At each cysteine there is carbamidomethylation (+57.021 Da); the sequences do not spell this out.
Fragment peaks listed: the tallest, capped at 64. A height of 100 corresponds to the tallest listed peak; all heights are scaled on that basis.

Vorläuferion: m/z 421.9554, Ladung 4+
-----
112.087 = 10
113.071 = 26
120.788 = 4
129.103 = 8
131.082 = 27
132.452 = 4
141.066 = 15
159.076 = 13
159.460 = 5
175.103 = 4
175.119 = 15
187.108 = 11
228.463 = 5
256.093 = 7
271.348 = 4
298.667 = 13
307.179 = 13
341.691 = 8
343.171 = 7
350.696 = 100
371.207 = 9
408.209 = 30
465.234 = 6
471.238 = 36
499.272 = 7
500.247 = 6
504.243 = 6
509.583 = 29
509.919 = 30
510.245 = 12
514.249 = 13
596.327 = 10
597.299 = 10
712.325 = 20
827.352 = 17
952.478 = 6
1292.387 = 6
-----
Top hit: GTDVREPDDSPQGRR (secure, 99%)
Modified residues: none; Formula: C66H109N25O27; Calculated mass: 1683.7925 Da; Share of listed intensity explained: 70%; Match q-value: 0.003; Organism: Homo sapiens; Measured neutral mass: 1683.792 Da; Order taken from the database: G1-T2, V4-E6, P7-D8, P11-R14
Ions assigned: R-17 immonium (112.087); a2 (131.082); b2-18 (141.066); b2 (159.076); y1 (175.119); b3-18 (256.093); y5-17^2 (298.667); y5^2 (307.179); y6-18^2 (341.691); y9^3 (343.171); y6^2 (350.696); y7^2 (408.209); y12^3 (471.238); y4-17 (499.272); int DVRE (500.247); y13^3 (509.583); y13^3 iso1 (509.919); y9^2 (514.249); y5-17 (596.327)

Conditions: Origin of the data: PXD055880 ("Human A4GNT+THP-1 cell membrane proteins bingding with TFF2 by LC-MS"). Sample species: Homo sapiens. Protease used: trypsin. Measured on Q Exactive HF (HCD).